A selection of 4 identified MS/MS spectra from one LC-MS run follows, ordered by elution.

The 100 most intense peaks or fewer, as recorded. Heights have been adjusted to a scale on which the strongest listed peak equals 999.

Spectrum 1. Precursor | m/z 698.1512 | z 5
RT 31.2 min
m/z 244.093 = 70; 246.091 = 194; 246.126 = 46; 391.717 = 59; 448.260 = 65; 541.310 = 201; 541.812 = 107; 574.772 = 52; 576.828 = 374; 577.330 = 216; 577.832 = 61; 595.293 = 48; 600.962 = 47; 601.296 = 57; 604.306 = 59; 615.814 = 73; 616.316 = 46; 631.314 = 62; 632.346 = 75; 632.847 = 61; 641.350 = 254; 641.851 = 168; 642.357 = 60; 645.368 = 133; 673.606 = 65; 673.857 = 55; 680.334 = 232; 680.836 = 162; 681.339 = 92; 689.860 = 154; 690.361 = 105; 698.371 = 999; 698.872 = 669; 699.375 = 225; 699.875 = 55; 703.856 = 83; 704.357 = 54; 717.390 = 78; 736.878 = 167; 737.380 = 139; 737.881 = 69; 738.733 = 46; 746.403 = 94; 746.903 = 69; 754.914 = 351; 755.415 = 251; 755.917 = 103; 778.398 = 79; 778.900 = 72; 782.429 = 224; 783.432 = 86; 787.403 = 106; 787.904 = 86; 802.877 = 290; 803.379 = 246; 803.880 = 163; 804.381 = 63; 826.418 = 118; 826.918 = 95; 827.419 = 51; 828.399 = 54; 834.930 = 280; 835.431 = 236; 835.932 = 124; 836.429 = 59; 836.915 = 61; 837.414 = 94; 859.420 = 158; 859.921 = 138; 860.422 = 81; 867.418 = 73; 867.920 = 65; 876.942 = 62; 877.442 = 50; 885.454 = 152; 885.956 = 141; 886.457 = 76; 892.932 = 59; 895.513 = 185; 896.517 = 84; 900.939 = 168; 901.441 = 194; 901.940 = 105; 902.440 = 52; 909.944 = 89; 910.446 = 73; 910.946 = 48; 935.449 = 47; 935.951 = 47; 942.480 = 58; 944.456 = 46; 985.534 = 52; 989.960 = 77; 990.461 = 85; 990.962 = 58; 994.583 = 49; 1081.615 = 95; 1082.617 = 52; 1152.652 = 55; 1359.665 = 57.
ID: MNPPKFSKVEDMAELTC[Carbamidomethyl]LNEASVLHNLKDR - 99%
Source protein: Myosin-10 (MYH10, P35580)
Location: 79-108
Protein's organism: Homo sapiens
Peak annotations: y10 2+ at 576.828; y13 2+ at 754.914; b14 2+ at 802.877; y14 2+ at 834.930; y11 2+ at 641.350; y13 2+ 13C at 755.415; b14 2+ 13C at 803.379; y14 2+ 13C at 835.431; y6 at 782.429; y10 2+ 13C at 577.330; y9 2+ at 541.310; b2 at 246.091; b16-H2O 2+ 13C at 901.441; y7 at 895.513; y11 2+ 13C at 641.851; b16-H2O 2+ at 900.939; b14 2+ 13C2 at 803.880; b15 2+ at 859.420; y12-NH3 2+ at 689.860; y15 2+ at 885.454; y15 2+ 13C at 885.956; b15 2+ 13C at 859.921; y5 at 645.368; y14 2+ 13C2 at 835.932; y14-NH3 2+ at 826.418; y9 2+ 13C at 541.812; y12-NH3 2+ 13C at 690.361; b16-H2O 2+ 13C2 at 901.940; y13 2+ 13C2 at 755.917; y9 at 1081.615; y14-NH3 2+ 13C at 826.918; y13-NH3 2+ at 746.403; b16 2+ at 909.944; y6 13C at 783.432; b17 2+ 13C at 990.461; y7 13C at 896.517; b15 2+ 13C2 at 860.422; b17 2+ at 989.960; y15 2+ 13C2 at 886.457; y11-H2O 2+ at 632.346; b16 2+ 13C at 910.446; int NE at 244.093; y13-NH3 2+ 13C at 746.903; y7 2+ at 448.260; b14 2+ 13C3 at 804.381; y15-NH3 2+ at 876.942; y10 2+ 13C2 at 577.832; y11-H2O 2+ 13C at 632.847; y11 2+ 13C2 at 642.357; y14 2+ 13C3 at 836.429; y6 2+ at 391.717; b17 2+ 13C2 at 990.962; y10 at 1152.652; y9 13C at 1082.617; b16-H2O 2+ 13C3 at 902.440; y14-NH3 2+ 13C2 at 827.419; y15-NH3 2+ 13C at 877.442; y8 at 994.583; b16 2+ 13C2 at 910.946

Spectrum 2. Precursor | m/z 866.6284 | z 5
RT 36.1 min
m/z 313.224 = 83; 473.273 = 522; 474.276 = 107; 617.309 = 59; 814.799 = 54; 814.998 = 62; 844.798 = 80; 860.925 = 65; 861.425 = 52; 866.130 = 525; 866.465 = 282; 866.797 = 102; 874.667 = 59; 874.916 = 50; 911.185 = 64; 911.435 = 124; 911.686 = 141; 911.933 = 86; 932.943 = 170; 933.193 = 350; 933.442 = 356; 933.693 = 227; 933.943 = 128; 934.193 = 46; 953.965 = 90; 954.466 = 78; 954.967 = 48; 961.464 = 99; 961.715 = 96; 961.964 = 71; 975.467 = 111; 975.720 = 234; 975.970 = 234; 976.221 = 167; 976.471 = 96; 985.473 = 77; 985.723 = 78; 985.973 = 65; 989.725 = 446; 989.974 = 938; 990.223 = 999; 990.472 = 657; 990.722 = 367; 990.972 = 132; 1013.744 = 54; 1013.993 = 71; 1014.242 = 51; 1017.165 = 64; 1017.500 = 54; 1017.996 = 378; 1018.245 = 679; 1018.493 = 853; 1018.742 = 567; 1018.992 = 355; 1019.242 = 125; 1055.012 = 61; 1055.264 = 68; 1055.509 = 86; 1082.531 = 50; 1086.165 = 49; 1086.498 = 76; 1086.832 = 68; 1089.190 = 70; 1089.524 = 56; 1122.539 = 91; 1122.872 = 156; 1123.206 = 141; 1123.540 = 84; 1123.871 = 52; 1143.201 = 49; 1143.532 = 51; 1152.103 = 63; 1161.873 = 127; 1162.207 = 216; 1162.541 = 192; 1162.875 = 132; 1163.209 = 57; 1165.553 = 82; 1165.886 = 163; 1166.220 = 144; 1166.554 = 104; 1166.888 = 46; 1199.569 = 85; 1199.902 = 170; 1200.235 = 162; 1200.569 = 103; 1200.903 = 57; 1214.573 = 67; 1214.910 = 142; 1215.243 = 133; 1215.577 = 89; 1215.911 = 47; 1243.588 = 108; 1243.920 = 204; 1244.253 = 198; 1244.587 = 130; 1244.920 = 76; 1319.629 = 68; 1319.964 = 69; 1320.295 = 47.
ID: LFIGGLSFETTDDSLREHFEKWGTLTDC[Carbamidomethyl]VVMRDPQTK - 99%
Source protein: Heterogeneous nuclear ribonucleoprotein A3 (HNRNPA3, P51991)
Location: 37-73
Protein's organism: Homo sapiens
Peak annotations: y4 at 473.273; y31 3+ 13C at 1243.920; y31 3+ 13C2 at 1244.253; y29 3+ 13C at 1165.886; y28 3+ 13C at 1122.872; y29 3+ 13C2 at 1166.220; y30 3+ 13C at 1214.910; y28 3+ 13C2 at 1123.206; y30 3+ 13C2 at 1215.243; y31 3+ 13C3 at 1244.587; y31 3+ at 1243.588; y4 13C at 474.276; y29 3+ 13C3 at 1166.554; y28 3+ at 1122.539; y16 2+ at 953.965; y30 3+ 13C3 at 1215.577; y28 3+ 13C3 at 1123.540; y29 3+ at 1165.553; y16 2+ 13C at 954.466; y30 3+ at 1214.573; y15 2+ at 860.925; y10 2+ at 617.309; y15 2+ 13C at 861.425; y18 2+ at 1082.531; y16 2+ 13C2 at 954.967

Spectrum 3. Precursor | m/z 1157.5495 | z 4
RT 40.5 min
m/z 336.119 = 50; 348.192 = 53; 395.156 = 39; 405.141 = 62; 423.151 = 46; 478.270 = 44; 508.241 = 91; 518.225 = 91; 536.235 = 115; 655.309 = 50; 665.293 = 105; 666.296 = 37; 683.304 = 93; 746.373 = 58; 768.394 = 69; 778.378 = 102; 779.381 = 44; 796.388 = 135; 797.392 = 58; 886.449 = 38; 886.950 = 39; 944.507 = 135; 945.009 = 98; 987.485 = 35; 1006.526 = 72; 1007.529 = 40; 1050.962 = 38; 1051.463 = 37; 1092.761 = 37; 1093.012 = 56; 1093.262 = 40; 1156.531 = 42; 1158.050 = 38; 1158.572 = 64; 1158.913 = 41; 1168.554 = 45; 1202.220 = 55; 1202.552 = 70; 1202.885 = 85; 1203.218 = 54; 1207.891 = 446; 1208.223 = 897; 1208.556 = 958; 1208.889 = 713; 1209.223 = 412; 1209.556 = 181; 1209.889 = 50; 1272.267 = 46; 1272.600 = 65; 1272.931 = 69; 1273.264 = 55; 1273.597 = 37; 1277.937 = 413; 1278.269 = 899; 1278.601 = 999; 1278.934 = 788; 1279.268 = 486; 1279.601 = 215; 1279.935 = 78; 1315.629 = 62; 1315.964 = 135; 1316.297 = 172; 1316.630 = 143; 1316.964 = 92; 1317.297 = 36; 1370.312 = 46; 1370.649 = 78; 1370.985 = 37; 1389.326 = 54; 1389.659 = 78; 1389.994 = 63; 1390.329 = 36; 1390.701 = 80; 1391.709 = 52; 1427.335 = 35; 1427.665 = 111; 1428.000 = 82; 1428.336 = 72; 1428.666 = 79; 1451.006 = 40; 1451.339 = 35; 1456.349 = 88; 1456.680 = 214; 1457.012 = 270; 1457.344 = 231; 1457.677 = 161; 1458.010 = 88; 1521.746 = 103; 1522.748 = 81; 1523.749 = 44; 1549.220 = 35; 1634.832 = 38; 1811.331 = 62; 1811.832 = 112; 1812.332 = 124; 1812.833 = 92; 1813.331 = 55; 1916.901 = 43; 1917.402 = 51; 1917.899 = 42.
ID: FLSN[Deamidated]GYIPIPGQQDKDNFQETMEAMHIMGFSHEEILSMLK - 99%
Source protein: Myosin-10 (MYH10, P35580)
Location: 309-348
Protein's organism: Homo sapiens
Peak annotations: y33 3+ 13C2 at 1278.601; y31 3+ 13C2 at 1208.556; y33 3+ 13C at 1278.269; y31 3+ 13C at 1208.223; y33 3+ 13C3 at 1278.934; y31 3+ 13C3 at 1208.889; y31 3+ at 1207.891; y33 3+ at 1277.937; y38 3+ 13C2 at 1457.012; y38 3+ 13C3 at 1457.344; y38 3+ 13C at 1456.680; y34 3+ 13C2 at 1316.297; y34 3+ 13C3 at 1316.630; y8-H2O at 944.507; y34 3+ 13C at 1315.964; b7 at 796.388; y31 2+ 13C2 at 1812.332; y31 2+ 13C at 1811.832; y37 3+ 13C at 1427.665; b6-H2O at 665.293; y13 at 1521.746; b7-H2O at 778.378; b6 at 683.304; y31 2+ 13C3 at 1812.833; y38 3+ at 1456.349; y37 3+ 13C2 at 1428.000; y13 13C at 1522.748; y12 at 1390.701; y37 3+ 13C3 at 1428.336; b9 at 1006.526; a7 at 768.394; y34 3+ at 1315.629; y31 2+ at 1811.331; b7 13C at 797.392; b3 at 348.192; y12 13C at 1391.709; a6 at 655.309; int N[Deamidated]GY at 336.119; int SN[Deamidated]GY at 423.151; y4 at 478.270; y13 13C2 at 1523.749; b7-H2O 13C at 779.381; b9 13C at 1007.529; y15 2+ 13C at 886.950; y15 2+ at 886.449; y14 at 1634.832; b6-H2O 13C at 666.296; y17 2+ at 987.485; y37 3+ at 1427.335

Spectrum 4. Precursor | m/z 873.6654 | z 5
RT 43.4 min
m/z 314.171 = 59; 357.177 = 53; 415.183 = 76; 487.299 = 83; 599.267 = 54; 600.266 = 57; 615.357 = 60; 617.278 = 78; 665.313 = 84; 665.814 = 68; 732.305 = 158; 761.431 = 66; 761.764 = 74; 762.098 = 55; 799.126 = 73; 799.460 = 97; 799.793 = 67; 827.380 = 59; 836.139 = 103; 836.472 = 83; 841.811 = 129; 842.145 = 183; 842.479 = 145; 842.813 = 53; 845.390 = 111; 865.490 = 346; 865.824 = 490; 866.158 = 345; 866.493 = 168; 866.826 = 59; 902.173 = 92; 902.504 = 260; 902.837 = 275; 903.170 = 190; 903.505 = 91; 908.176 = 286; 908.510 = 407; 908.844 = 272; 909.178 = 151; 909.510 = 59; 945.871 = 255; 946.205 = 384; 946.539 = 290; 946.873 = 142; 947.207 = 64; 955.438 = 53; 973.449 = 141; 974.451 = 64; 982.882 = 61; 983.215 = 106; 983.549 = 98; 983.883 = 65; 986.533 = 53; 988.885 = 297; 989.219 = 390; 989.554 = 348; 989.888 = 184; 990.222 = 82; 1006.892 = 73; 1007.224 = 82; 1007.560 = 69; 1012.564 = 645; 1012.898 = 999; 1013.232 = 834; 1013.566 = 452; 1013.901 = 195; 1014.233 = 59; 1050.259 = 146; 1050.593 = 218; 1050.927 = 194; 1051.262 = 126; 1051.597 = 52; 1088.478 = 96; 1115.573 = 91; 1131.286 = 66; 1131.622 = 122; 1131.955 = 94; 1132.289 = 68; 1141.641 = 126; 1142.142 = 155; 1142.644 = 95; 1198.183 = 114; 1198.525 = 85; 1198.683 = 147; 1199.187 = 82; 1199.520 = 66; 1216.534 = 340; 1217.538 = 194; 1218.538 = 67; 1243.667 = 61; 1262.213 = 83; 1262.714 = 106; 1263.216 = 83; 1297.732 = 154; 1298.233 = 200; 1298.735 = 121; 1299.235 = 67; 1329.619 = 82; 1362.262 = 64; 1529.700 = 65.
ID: LDGETTDLQDQIAELQAQIDELKLQLAKKEEELQGALAR - 99%
Source protein: Myosin-10 (MYH10, P35580)
Location: 1060-1098
Protein's organism: Homo sapiens
Peak annotations: y27 3+ 13C at 1012.898; y27 3+ 13C2 at 1013.232; y27 3+ at 1012.564; y23 3+ 13C at 865.824; y27 3+ 13C3 at 1013.566; y24 3+ 13C at 908.510; y26 3+ 13C at 989.219; y25 3+ 13C at 946.205; y26 3+ 13C2 at 989.554; y23 3+ at 865.490; y23 3+ 13C2 at 866.158; b11 at 1216.534; y26 3+ at 988.885; y25 3+ 13C2 at 946.539; y24 3+ at 908.176; y24 3+ 13C2 at 908.844; y25 3+ at 945.871; y28 3+ 13C at 1050.593; y23 2+ 13C at 1298.233; y28 3+ 13C2 at 1050.927; b11 13C at 1217.538; y26 3+ 13C3 at 989.888; y22 3+ 13C at 842.145; y23 3+ 13C3 at 866.493; b7 at 732.305; y20 2+ 13C at 1142.142; y23 2+ at 1297.732; y24 3+ 13C3 at 909.178; y21 2+ 13C at 1198.683; y28 3+ at 1050.259; y22 3+ 13C2 at 842.479; y25 3+ 13C3 at 946.873; b9 at 973.449; y22 3+ at 841.811; y28 3+ 13C3 at 1051.262; y20 2+ at 1141.641; y30 3+ 13C at 1131.622; y23 2+ 13C2 at 1298.735; y21 2+ at 1198.183; b8 at 845.390; y22 2+ 13C at 1262.714; y21 3+ 13C at 799.460; b10 at 1088.478; y20 2+ 13C2 at 1142.644; y30 3+ 13C2 at 1131.955; y10 at 1115.573; y22 2+ at 1262.213; y22 2+ 13C2 at 1263.216; y5 at 487.299; b12 at 1329.619; y21 2+ 13C2 at 1199.187; b6 at 617.278; b4 at 415.183; y20 3+ 13C at 761.764; y21 3+ at 799.126; y30 3+ 13C3 at 1132.289; y21 3+ 13C2 at 799.793; b11 13C2 at 1218.538; y23 2+ 13C3 at 1299.235; y20 3+ at 761.431; y30 3+ at 1131.286; b14 at 1529.700; b9 13C at 974.451; y11 at 1243.667; y6 at 615.357; int IAE at 314.171; b8-H2O at 827.380; y20 3+ 13C2 at 762.098; b6-H2O at 599.267; y22 3+ 13C3 at 842.813; b9-H2O at 955.438; y9 at 986.533; int DLQ at 357.177

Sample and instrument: Taxonomy: Homo sapiens. Digest: trypsin. Fragmentation = HCD.